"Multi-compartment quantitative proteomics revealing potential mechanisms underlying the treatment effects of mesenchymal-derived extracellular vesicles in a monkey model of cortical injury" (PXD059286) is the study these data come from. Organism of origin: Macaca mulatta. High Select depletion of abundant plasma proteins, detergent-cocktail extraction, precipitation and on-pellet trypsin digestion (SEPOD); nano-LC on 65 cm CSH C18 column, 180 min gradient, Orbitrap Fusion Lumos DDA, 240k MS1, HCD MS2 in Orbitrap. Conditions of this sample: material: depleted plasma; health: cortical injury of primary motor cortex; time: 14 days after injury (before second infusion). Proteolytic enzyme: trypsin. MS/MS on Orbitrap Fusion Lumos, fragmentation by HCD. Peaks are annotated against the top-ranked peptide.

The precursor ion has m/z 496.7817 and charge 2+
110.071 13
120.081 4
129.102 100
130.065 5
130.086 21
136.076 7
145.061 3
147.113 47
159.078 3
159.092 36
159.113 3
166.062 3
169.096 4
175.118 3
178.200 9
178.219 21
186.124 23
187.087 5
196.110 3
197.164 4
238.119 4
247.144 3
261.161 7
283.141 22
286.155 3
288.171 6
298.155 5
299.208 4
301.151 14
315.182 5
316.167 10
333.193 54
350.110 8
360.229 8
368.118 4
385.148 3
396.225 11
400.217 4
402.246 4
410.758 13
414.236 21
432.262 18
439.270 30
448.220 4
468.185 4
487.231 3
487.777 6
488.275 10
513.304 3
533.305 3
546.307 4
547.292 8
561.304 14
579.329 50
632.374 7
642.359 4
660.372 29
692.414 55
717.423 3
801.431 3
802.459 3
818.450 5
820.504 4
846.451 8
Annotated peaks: 147.113 = y(1)+ +K, 333.193 = y(2)+ +W, 432.262 = y(3)+ +V, 579.329 = y(4)+ +F, 692.414 = y(5)+ +I, 820.504 = y(6)+ +K, 410.758 = y(6)++, 439.270 = y(7)++ +G, 301.151 = b(3)+ +DGK, 414.236 = b(4)+ +I, 561.304 = b(5)+ +F, 660.372 = b(6)+ +V, 846.451 = b(7)+ +W, 129.102 = y(1)-H2O+, 130.086 = y(1)-NH3+, 315.182 = y(2)-H2O+, 316.167 = y(2)-NH3+, 402.246 = y(6)-NH3++, 283.141 = b(3)-H2O+, 396.225 = b(4)-H2O+, 642.359 = b(6)-H2O+, 145.061 = a(2)+, 533.305 = a(5)+, 632.374 = a(6)+, 487.777 = precursor-H2O++, 186.124 = internal GK, 247.144 = internal FV, 261.161 = internal IF, 286.155 = internal VW, 299.208 = internal GKI, 360.229 = internal IFV, 546.307 = internal IFVW, 120.081 = imm. F, 159.092 = imm. W
Top candidate: DGKIFVWK (99%)
Precursor error: -0.3 ppm | Share of listed intensity explained: 80% | Bond coverage: 7 of 7 | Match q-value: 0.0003 | Observed mass: 991.549 Da | Order not shown by the fragments: none